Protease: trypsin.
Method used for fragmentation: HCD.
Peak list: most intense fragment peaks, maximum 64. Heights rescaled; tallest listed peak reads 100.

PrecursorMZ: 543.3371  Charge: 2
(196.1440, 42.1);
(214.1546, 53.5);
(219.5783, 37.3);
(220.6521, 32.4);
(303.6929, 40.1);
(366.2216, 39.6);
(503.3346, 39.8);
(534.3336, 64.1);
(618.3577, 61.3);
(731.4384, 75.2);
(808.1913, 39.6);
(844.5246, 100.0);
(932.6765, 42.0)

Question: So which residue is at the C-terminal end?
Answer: R (arginine).

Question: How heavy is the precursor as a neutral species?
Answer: It comes to 1084.660 Da, via (m/z − 1.00728) × 2.

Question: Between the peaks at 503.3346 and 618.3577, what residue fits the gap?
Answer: Observed 115.0231, residue mass 115.0269, matched to aspartate (D).

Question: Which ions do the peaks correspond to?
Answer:
* 214.15 = a2
* 366.22 = y6(2+)
* 503.33 = y4
* 534.33 = precursor-H2O(2+)
* 618.36 = y5
* 731.44 = y6
* 844.52 = y7

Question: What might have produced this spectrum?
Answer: QILLDSIKR (99%)

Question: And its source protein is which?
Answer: inorganic diphosphatase (ppa, Q8KE67), residues 123 to 131.

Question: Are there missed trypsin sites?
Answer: The enzyme failed to cut after K8, giving a count of 1.

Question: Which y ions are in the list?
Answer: y4, y5, y6 and y7.

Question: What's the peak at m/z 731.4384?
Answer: m/z 731.4384: y6, the last 6 residues (LDSIKR), charge 1+.